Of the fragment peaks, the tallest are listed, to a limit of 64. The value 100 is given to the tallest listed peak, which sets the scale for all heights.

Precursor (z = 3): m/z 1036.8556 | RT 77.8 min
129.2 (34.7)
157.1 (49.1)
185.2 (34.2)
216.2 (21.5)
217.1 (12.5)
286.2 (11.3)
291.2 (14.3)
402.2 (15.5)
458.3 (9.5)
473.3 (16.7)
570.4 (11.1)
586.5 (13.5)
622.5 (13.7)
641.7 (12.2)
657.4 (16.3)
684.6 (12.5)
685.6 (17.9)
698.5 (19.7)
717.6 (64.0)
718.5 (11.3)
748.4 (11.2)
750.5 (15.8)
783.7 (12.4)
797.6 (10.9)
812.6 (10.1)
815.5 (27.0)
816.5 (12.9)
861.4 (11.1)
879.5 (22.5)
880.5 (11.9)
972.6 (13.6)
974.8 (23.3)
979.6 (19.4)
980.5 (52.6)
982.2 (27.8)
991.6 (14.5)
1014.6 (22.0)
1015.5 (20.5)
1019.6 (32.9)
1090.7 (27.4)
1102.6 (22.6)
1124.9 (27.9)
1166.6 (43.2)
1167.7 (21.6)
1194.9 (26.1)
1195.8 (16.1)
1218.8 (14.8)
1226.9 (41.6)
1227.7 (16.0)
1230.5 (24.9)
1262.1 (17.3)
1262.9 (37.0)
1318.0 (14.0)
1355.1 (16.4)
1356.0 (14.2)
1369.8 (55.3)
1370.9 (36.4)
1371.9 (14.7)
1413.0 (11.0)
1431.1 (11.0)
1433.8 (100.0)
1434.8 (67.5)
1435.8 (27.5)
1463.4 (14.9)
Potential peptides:
* AITDGQAGFGNDTLSKVPGISSIEQGM[Oxidation]TGLK [0.90]
Elemental formula: C132H218N36O48S
Mass error: +0.2 ppm
Share of listed intensity explained: 44%
Bond coverage: 12 of 30
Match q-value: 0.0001
Taxon: Homo sapiens
Annotated peaks:
ion	m/z
y6	622.5
y7	750.5
y8	879.5
y11	1166.6
y14	1433.8
y14++	717.6
y22++	1124.9
y24++	1226.9
y25++	1262.1
y27++	1355.1
b2	185.2
b3	286.2
b5	458.3
b6	586.5
b7	657.4
b9	861.4
y1-H2O	129.2
b11-H2O	1014.6
a2	157.1
y8 iso1	880.5
y11 iso1	1167.7
y14 iso1	1434.8

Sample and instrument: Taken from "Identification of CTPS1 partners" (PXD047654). The sample was sourced from Homo sapiens. Sample details: strain: HEK293T; material: cells; extract: GFP-Trap immunoprecipitate, on-bead tryptic digest. The proteins underwent trypsin digestion. Run on Orbitrap Fusion, fragmented with HCD. Fragment tolerance: 0.5 m/z.